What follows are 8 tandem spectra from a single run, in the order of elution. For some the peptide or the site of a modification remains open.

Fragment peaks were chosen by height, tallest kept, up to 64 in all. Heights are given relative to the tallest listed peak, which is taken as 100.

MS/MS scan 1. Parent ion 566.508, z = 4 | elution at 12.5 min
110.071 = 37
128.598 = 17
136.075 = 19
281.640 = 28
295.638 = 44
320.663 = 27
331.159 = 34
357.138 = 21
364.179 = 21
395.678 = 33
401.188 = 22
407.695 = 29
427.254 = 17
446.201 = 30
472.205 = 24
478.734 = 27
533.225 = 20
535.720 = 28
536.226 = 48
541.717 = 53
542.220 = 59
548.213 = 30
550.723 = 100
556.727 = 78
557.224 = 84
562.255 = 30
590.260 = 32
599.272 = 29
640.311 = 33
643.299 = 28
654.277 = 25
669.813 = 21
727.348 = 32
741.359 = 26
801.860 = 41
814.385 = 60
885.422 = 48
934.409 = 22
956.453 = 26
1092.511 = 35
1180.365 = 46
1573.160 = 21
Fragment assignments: 640.311 = y5 | 320.663 = y5^2+ | 727.348 = y6 +S | 364.179 = y6^2+ | 814.385 = y7 +S | 407.695 = y7^2+ | 885.422 = y8 +A | 956.453 = y9 +A | 478.734 = y9^2+ | 643.299 = y13^2+ | 801.860 = y16^2+ +ETS | 590.260 = b6 | 295.638 = b6^2+ | 331.159 = b7^2+ +A | 395.678 = b8^2+ +E | 446.201 = b9^2+ +T | 654.277 = b14^2+ | 562.255 = parent-NH3^4+ | 110.071 = imm(H)
Call: QSGT(-18.01)PHAETSSGGQAASSHEQAR (confidence 0.40) / QS(-18.01)GTPHAETSSGGQAASSHEQAR (confidence 0.25) / QSGTPHAE(-18.01)TSSGGQAASSHEQAR (confidence 0.10)
The peaks do not settle the modification site.
Measured neutral mass: 2262.003 Da

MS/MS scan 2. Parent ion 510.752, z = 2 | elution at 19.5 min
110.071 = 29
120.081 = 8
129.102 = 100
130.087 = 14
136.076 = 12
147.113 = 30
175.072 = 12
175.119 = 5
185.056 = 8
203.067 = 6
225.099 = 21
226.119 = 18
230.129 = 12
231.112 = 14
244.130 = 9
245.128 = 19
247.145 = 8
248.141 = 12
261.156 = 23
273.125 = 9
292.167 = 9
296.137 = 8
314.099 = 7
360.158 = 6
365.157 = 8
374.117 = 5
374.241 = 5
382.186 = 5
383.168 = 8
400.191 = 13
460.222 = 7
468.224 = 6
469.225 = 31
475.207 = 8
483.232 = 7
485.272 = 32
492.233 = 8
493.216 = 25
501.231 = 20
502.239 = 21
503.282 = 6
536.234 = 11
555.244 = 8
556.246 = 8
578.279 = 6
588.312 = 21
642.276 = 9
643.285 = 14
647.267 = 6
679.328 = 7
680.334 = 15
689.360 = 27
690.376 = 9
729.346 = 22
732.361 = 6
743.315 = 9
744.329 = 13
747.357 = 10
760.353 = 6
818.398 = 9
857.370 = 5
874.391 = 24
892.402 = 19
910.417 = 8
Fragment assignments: 147.113 = y1 +K | 261.156 = y2 +N | 374.241 = y3 +I | 485.272 = y4 +E(-18.01) | 729.346 = y6 +ED | 892.402 = y7 +Y | 292.167 = b2 +KY | 536.234 = b4 +ED | 647.267 = b5 +E(-18.01) | 760.353 = b6 +I | 874.391 = b7 +N | 129.102 = y1-H2O | 130.087 = y1-NH3 | 244.130 = y2-NH3 | 857.370 = b7-NH3 | 732.361 = a6 | 502.239 = parent-NH3^2+ | 136.076 = imm(Y)
Call: KYEDE(-18.01)INK (confidence 0.55) / KYED(-18.01)EINK (confidence 0.20) / KYE(-18.01)DEINK (confidence 0.15)
The peaks do not settle the modification site.
Measured neutral mass: 1019.489 Da

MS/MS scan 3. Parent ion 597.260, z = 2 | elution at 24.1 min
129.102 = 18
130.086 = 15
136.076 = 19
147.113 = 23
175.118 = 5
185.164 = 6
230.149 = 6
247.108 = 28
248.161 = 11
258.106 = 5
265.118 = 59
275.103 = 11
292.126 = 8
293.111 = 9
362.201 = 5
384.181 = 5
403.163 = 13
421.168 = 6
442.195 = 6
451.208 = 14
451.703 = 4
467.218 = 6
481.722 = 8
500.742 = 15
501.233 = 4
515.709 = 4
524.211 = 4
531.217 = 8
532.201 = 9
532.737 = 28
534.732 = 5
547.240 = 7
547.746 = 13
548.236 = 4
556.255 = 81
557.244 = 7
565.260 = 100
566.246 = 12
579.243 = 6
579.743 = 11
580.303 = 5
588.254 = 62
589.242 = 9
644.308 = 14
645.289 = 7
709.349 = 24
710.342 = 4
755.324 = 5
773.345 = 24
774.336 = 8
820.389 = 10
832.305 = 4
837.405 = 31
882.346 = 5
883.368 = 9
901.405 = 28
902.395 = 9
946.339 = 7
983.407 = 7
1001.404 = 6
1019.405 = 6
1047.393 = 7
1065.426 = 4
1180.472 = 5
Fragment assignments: 147.113 = y1 +K | 248.161 = y2 +T | 362.201 = y3 +N | 773.345 = y6 +E(+21.98)LM(+15.99) | 901.405 = y7 +Q | 451.208 = y7^2+ | 532.737 = y8^2+ +Y | 293.111 = b2 +EY | 421.168 = b3 +Q | 832.305 = b6 +E(+21.98)LM(+15.99) | 1047.393 = b8 +NT | 129.102 = y1-H2O | 130.086 = y1-NH3 | 230.149 = y2-H2O | 709.349 = y6-CH4SO | 755.324 = y6-H2O | 837.405 = y7-CH4SO | 442.195 = y7-H2O^2+ | 275.103 = b2-H2O | 403.163 = b3-H2O | 983.407 = b8-CH4SO | 265.118 = a2 | 1019.405 = a8 | 565.260 = parent-CH4SO^2+ | 588.254 = parent-H2O^2+ | 136.076 = imm(Y)
Call: EYQELM(+15.99)NTK + a sodium ion in place of a proton (+21.982 Da) (site open) (confidence 0.90)
From protein: Keratin, type II cytoskeletal 5 (KRT5, P13647) | Measured neutral mass: 1192.505 Da

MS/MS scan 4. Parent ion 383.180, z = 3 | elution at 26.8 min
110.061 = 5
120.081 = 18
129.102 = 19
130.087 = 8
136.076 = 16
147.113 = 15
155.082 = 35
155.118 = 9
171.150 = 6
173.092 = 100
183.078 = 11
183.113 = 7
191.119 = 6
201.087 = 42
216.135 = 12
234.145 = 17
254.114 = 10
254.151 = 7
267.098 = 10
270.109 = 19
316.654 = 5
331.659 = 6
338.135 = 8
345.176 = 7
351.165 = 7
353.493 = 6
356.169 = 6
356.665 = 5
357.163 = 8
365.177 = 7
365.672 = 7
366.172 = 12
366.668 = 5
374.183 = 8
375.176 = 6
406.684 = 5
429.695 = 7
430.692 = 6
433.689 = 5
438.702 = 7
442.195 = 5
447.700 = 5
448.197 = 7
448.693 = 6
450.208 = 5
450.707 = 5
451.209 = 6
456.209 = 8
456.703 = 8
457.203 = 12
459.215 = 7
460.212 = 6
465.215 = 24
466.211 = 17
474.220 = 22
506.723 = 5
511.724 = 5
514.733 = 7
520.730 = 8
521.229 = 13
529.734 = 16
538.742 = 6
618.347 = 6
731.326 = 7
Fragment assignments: 147.113 = y1 +K | 234.145 = y2 +S | 438.702 = y7^2+ | 474.220 = y8^2+ +A | 538.742 = y9^2+ +E | 201.087 = b2 +AE | 129.102 = y1-H2O | 130.087 = y1-NH3 | 216.135 = y2-H2O | 345.176 = y3-NH3 | 429.695 = y7-H2O^2+ | 465.215 = y8-H2O^2+ | 529.734 = y9-H2O^2+ | 183.078 = b2-H2O | 254.114 = b3-H2O | 173.092 = a2 | 136.076 = imm(Y)
Call: AEAESLYQSK and a sodium ion in place of a proton (+21.982 Da), position not fixed by the fragments (confidence 0.90)
From protein: Keratin, type II cytoskeletal 1 (KRT1, P04264) | Measured neutral mass: 1146.518 Da

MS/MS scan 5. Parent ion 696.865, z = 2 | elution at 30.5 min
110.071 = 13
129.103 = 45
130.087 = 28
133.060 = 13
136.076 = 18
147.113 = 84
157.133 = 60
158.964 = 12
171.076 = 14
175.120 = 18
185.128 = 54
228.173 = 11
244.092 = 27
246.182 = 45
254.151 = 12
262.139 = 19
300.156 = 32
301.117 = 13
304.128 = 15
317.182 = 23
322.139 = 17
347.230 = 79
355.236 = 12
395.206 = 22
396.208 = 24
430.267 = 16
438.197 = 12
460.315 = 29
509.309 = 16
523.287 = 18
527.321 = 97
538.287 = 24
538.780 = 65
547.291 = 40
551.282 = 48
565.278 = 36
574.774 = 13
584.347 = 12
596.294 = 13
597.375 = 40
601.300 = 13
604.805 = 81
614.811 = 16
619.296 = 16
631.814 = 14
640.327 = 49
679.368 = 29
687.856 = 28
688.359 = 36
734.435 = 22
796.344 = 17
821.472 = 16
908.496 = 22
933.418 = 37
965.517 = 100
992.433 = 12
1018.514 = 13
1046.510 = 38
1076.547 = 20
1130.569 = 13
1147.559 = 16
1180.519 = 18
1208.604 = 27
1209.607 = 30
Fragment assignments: 147.113 = y1 +K | 246.182 = y2 +V | 347.230 = y3 +T | 460.315 = y4 +I | 597.375 = y5 +H | 734.435 = y6 +H | 821.472 = y7 +S | 908.496 = y8 +S | 965.517 = y9 +G | 547.291 = y10^2+ +Q | 1208.604 = y11 +D | 604.805 = y11^2+ | 640.327 = y12^2+ +A | 185.128 = b2 +LA | 300.156 = b3 +D | 933.418 = b9 | 1046.510 = b10 +I | 1147.559 = b11 +T | 129.103 = y1-H2O | 130.087 = y1-NH3 | 228.173 = y2-H2O | 1076.547 = y10-NH3 | 538.287 = y10-H2O^2+ | 538.780 = y10-NH3^2+ | 596.294 = y11-NH3^2+ | 631.814 = y12-NH3^2+ | 565.278 = b11-H2O^2+ | 614.811 = b12-H2O^2+ | 157.133 = a2 | 1018.514 = a10 | 687.856 = parent-H2O^2+ | 688.359 = parent-NH3^2+ | 244.092 = int. DQ | 301.117 = int. DQG | 110.071 = imm(H) | 1209.607 = y11 13C
Call: LADQGSSHHITVK (confidence 0.99)
Modified residues: none | Theoretical neutral mass: 1391.7157 Da | Bonds covered: 12 of 12 | From protein: Desmoplakin (DSP, P15924) | Measured neutral mass: 1391.715 Da

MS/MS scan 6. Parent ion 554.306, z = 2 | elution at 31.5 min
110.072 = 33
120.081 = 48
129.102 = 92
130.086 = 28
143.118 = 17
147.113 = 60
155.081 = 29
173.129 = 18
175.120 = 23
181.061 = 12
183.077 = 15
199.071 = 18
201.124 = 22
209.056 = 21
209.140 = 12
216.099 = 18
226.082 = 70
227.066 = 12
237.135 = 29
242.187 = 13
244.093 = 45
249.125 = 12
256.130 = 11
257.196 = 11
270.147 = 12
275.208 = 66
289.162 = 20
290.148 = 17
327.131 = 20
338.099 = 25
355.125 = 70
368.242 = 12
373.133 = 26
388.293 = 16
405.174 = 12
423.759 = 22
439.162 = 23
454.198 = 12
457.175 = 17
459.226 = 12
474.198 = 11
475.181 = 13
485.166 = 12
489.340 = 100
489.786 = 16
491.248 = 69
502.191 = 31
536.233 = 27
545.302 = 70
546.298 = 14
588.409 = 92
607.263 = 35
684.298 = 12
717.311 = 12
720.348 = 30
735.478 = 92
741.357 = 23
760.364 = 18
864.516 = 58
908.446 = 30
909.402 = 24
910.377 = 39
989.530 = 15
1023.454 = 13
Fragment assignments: 147.113 = y1 +K | 275.208 = y2 +K | 388.293 = y3 +L | 489.340 = y4 +T | 588.409 = y5 +V | 735.478 = y6 +F | 368.242 = y6^2+ | 864.516 = y7 +E | 489.786 = y8^2+ +N | 244.093 = b2 +EN | 373.133 = b3 +E | 129.102 = y1-H2O | 130.086 = y1-NH3 | 257.196 = y2-H2O | 423.759 = y7-H2O^2+ | 226.082 = b2-H2O | 227.066 = b2-NH3 | 355.125 = b3-H2O | 502.191 = b4-H2O | 216.099 = a2 | 545.302 = parent-H2O^2+ | 173.129 = int. VT-CO | 201.124 = int. VT | 242.187 = int. LK | 120.081 = imm(F)
Call: ENEFVTLKK (confidence 0.50) / ENEFVTIKK (confidence 0.50)
The I/L forms fit the peaks equally well.
Measured neutral mass: 1106.597 Da

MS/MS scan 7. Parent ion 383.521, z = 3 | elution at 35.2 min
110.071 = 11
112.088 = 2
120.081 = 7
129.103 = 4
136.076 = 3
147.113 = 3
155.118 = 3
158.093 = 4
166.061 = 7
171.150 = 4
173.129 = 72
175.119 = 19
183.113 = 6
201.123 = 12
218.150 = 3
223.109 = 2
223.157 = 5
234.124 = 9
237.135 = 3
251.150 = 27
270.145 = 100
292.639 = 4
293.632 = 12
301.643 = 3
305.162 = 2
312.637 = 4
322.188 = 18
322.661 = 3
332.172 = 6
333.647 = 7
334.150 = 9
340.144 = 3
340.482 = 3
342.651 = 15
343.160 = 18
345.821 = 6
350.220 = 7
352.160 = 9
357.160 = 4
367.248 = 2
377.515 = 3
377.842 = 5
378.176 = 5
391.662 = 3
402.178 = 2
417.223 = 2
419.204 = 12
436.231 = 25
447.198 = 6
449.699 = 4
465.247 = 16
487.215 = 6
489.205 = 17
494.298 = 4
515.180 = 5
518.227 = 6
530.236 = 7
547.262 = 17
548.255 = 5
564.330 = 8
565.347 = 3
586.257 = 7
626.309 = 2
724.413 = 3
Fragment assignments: 175.119 = y1 +R | 322.188 = y2 +F | 436.231 = y3 +N | 251.150 = b2 +LH | 350.220 = b3 +V | 465.247 = b4 +D | 158.093 = y1-NH3 | 305.162 = y2-NH3 | 419.204 = y3-NH3 | 391.662 = y6-NH3^2+ | 223.157 = a2 | 377.515 = parent-H2O^3+ | 377.842 = parent-NH3^3+ | 352.160 = int. HVD | 110.071 = imm(H) | 112.088 = imm(R-NH3) | 120.081 = imm(F) | 378.176 = parent-NH3^3+ 13C
Call: LHVDPENFR plus a sodium ion in place of a proton (+21.982 Da), site not determined (confidence 0.90)
Measured neutral mass: 1147.541 Da

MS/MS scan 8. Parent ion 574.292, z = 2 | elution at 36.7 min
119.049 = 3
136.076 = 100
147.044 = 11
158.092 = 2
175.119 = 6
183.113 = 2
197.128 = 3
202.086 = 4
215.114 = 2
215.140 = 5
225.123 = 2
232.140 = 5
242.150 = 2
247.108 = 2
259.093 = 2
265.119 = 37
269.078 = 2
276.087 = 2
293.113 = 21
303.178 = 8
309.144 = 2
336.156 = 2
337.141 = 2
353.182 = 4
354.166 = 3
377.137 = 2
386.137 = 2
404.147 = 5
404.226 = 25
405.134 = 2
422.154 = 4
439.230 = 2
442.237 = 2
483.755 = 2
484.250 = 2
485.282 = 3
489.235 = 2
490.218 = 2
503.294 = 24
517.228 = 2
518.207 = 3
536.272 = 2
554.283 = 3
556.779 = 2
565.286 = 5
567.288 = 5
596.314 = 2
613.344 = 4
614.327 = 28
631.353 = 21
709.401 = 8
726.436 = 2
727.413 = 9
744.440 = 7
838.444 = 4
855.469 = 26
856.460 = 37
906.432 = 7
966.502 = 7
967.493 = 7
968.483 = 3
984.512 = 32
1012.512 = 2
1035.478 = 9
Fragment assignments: 175.119 = y1 +R | 232.140 = y2 +G | 303.178 = y3 +A | 404.226 = y4 +T | 503.294 = y5 +V | 631.353 = y6 +Q | 744.440 = y7 +L | 855.469 = y8 +E(-18.01) | 984.512 = y9 +E | 293.113 = b2 +YE | 404.147 = b3 +E(-18.01) | 517.228 = b4 +L | 158.092 = y1-NH3 | 215.114 = y2-NH3 | 485.282 = y5-H2O | 613.344 = y6-H2O | 614.327 = y6-NH3 | 727.413 = y7-NH3 | 838.444 = y8-NH3 | 966.502 = y9-H2O | 967.493 = y9-NH3 | 483.755 = y9-H2O^2+ | 484.250 = y9-NH3^2+ | 386.137 = b3-H2O | 265.119 = a2 | 489.235 = a4 | 565.286 = parent-H2O^2+ | 197.128 = int. E(-18.01)L-CO | 225.123 = int. E(-18.01)L | 242.150 = int. LQ | 336.156 = int. EE(-18.01)L-H2O | 353.182 = int. E(-18.01)LQ | 354.166 = int. EE(-18.01)L | 136.076 = imm(Y)
Call: YEE(-18.01)LQVTAGR (confidence 0.90)
Modified residues: dehydration on E3 | Theoretical neutral mass: 1146.5669 Da | Bonds covered: 9 of 9 | Measured neutral mass: 1146.569 Da

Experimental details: The sample originates from Homo sapiens. The sample: material: skin. The proteins underwent trypsin digestion. Fragmentation: HCD; instrument: Orbitrap Exploris 480.